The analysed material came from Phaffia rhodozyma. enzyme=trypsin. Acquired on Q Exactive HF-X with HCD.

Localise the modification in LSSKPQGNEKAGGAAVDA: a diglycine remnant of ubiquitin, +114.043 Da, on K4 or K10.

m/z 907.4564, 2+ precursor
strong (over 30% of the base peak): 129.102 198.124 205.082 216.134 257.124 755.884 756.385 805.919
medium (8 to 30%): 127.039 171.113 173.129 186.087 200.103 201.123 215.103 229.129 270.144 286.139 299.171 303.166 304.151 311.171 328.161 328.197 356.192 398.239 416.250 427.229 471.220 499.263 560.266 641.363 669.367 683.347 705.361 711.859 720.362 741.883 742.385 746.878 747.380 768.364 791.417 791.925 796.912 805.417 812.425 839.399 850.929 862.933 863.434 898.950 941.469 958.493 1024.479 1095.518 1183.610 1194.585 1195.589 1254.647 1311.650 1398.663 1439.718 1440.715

Take b4 at 416.250, b6 at 641.363 and y14 at 1398.663: this evidence fits K10 and not K4. The modification lies on K10, hence LSSKPQGNEK(+114.04)AGGAAVDA.

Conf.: very high
Ions assigned:
* 205.082 = y2
* 304.151 = y3
* 560.266 = y7
* 1398.663 = y14
* 201.123 = b2
* 416.250 = b4
* 641.363 = b6
* 812.425 = b8
* 941.469 = b9
* 1183.610 = b10
* 1254.647 = b11
* 1311.650 = b12
* 1439.718 = b14
* 720.362 = b14++
* 755.884 = b15++
* 805.417 = b16++
* 862.933 = b17++
* 286.139 = y3-H2O
* 270.144 = b3-H2O
* 398.239 = b4-H2O
* 711.859 = b14-NH3++
* 746.878 = b15-H2O++
* 747.380 = b15-NH3++
* 796.912 = b16-NH3++
* 173.129 = a2
* 898.950 = prec-NH3++
* 186.087 = int AGG
* 200.103 = int GAA
* 257.124 = int AGGA
* 299.171 = int GAAV
* 303.166 = int SSK
* 768.364 = int PQGNEK(+114.04)
* 756.385 = b15++ M+1
* 805.919 = b16++ M+1
* 863.434 = b17++ M+1
* 1440.715 = b14 M+1